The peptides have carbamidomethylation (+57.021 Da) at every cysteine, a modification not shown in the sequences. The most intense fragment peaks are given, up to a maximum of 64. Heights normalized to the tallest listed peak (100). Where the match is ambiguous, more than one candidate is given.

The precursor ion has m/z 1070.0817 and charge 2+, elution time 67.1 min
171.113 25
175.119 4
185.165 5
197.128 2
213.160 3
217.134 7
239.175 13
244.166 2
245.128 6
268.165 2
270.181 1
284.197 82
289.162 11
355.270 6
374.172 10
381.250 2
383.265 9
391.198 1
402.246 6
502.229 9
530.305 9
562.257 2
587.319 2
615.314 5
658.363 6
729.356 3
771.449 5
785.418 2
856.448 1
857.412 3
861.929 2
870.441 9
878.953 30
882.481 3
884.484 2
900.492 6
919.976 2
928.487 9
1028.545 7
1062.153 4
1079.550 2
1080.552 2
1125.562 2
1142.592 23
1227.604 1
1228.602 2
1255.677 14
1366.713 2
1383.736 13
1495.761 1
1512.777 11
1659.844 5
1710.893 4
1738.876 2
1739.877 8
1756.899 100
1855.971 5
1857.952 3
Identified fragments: 175.119 -> y1 +R; 289.162 -> y2 +N; 402.246 -> y3 +I; 530.305 -> y4 +Q; 658.363 -> y5 +Q; 771.449 -> y6 +L; 900.492 -> y7 +T[Formyl]; 1028.545 -> y8 +Q; 1142.592 -> y9 +N; 1255.677 -> y10 +L; 1383.736 -> y11 +Q; 1512.777 -> y12 +E; 1659.844 -> y13 +F; 1756.899 -> y14 +P; 878.953 -> y14^2; 1855.971 -> y15 +V; 928.487 -> y15^2; 171.113 -> b2 +AV; 284.197 -> b3 +I; 383.265 -> b4 +V; 884.484 -> b8; 882.481 -> y7-H2O; 1125.562 -> y9-NH3; 1366.713 -> y11-NH3; 1495.761 -> y12-NH3; 1738.876 -> y14-H2O; 1739.877 -> y14-NH3; 870.441 -> y14-NH3^2; 919.976 -> y15-NH3^2; 355.270 -> a4; 185.165 -> int VI-CO; 197.128 -> int VP; 213.160 -> int VI; 217.134 -> int PF-CO; 245.128 -> int PF; 374.172 -> int PFE; 502.229 -> int PFEQ; 615.314 -> int PFEQL; 729.356 -> int PFEQLN
First choice: AVIVPFEQLNQT[Formyl]LQQINR
Estimated confidence: probable, 90%
Runners-up: -
PTMs: formylation on T12 | Chemical formula: C95H155N27O29 | Monoisotopic mass: 2138.1484 Da | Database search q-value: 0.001 | Organism: Synechocystis sp. | Precursor neutral mass: 2138.149 Da | Order not fixed by the main ion series: A1-V2

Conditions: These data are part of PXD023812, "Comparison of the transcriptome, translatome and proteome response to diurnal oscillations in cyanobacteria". The sample under study is from Synechocystis sp. PCC 6803 substr. GT-I. Sample conditions: strain: PCC 6803 substrain GT-I; material: cells; medium: BG-11; setting: turbidostat photobioreactor, artificial day-night light regime, 7% CO2. The proteins had been digested by trypsin. The mass spectrometer used was Q Exactive HF, with HCD as the fragmentation method.